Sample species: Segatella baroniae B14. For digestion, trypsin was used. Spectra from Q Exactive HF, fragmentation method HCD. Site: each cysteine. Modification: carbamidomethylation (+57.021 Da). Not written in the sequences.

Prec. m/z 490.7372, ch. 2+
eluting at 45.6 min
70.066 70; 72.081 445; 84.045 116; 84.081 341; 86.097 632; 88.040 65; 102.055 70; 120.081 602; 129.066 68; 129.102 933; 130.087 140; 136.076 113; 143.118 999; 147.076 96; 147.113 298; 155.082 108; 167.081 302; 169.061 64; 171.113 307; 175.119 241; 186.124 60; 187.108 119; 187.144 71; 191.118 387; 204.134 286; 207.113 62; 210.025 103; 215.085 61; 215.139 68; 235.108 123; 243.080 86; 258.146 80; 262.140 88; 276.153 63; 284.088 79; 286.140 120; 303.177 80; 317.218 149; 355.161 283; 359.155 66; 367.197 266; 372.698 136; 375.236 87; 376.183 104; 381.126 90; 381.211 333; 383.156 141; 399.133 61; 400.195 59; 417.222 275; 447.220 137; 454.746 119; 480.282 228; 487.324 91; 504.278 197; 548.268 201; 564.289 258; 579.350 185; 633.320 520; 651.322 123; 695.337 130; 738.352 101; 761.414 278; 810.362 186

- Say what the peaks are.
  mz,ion
147.113,y1 +K
262.140,y2 +D
376.183,y3 +N
447.220,y4 +A
548.268,y5 +T
695.337,y6 +F
810.362,y7 +D
171.113,b2 +GL
286.140,b3 +D
129.102,y1-H2O
130.087,y1-NH3
359.155,y3-NH3
143.118,a2
258.146,a3
84.081,imm. K-NH3
86.097,imm. L/I
88.040,imm. D
120.081,imm. F

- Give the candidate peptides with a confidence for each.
  GLDFTANDK - 99%

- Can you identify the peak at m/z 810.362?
  The ion y7 accounts for m/z 810.362: the last 7 residues (DFTANDK), charge 1+.

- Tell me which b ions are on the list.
  b2 and b3.

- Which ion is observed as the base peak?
  m/z 143.118 is identified as a2, representing the first 2 residues (GL), charge 1+, minus CO.

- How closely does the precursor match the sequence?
  m/z (calc) = 490.7378; error = -1.3 ppm.